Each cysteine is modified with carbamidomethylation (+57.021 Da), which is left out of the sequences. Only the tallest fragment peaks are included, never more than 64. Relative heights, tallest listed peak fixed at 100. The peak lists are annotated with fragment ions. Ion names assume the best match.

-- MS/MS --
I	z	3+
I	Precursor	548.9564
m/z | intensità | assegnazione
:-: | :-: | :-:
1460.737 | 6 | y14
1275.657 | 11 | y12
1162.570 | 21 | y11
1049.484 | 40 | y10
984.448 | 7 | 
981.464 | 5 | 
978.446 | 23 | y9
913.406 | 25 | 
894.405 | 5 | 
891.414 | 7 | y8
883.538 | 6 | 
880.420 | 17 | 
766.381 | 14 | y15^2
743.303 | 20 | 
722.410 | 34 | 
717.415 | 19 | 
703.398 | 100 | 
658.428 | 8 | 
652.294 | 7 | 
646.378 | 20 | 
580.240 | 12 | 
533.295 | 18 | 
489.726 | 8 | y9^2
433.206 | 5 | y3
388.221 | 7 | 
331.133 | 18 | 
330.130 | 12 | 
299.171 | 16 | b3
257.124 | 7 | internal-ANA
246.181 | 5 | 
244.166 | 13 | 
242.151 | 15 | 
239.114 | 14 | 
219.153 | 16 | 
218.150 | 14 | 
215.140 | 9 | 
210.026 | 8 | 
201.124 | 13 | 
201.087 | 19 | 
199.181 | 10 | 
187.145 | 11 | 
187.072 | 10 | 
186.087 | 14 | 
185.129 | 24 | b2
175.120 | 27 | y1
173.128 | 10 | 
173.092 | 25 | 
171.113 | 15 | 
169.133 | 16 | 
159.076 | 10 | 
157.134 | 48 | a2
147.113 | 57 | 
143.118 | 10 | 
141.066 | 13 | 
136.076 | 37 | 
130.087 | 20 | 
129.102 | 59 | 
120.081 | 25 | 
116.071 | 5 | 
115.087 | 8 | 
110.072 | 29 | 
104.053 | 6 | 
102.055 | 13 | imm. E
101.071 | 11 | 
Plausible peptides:
* IANALLASGSAKDEER (0.99)
PTMs: none
Chemical formula: C68H117N21O26
Precursor mass error: -0.3 ppm
Matched intensity: 24%
Backbone bonds with an ion: 10 of 15
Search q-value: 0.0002
Taxon: Trypanosoma brucei
Observed mass: 1643.847 Da

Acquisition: Species sampled: Trypanosoma brucei. Sample conditions: material: cells; time: bloodstream form. The proteins had been digested by trypsin. MS instrument: Q Exactive. Fragments with a clear isotope pattern were recalculated as singly charged ions.